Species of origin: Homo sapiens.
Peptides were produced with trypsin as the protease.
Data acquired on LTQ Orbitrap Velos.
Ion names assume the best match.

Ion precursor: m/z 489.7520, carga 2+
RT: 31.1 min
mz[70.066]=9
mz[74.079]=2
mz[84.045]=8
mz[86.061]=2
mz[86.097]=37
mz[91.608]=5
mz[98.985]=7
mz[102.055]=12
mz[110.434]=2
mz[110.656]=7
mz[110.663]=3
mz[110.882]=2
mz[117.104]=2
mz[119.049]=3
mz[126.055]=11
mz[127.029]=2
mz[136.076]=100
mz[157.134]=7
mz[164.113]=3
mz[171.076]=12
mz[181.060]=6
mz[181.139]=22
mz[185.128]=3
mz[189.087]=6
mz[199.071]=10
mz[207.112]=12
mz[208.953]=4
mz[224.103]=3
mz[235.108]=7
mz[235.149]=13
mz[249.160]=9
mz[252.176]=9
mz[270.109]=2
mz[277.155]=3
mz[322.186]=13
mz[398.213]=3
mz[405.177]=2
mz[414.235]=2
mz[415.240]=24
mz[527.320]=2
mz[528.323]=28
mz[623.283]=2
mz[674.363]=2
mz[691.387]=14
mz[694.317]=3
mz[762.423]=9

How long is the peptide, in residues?
The peptide is 8 residues long.

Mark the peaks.
Imm-Y = 136.076; Imm-L/I = 86.097; y4+ = 528.323; y3+ = 415.240; y1+ = 181.139; y5+ = 691.387; y2-NH3+ = 235.149; internal-AY-CO = 207.112; a1+ = 102.055; b2-H2O+ = 199.071; y2+ = 252.176; y6+ = 762.423; internal-YL-CO = 249.160; Imm-E-H2O = 84.045; internal-AY = 235.108; a2+ = 189.087; y3-NH3+ = 398.213; internal-YL = 277.155; y1-NH3+ = 164.113; b3-H2O+ = 270.109; y5-NH3+ = 674.363

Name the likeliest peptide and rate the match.
ESAYLYAR[Label:13C(6)] - 0.99

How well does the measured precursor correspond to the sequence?
With a calculated m/z of 489.7530, the error comes to -2.0 ppm.

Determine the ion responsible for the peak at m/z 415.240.
Identity of m/z 415.240: y3+ - the last 3 residues (YAR), charge 1+.

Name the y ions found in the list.
y1, y2, y3, y4, y5 and y6.

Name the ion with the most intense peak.
m/z 136.076 corresponds to Imm-Y, i.e. the immonium ion of tyrosine.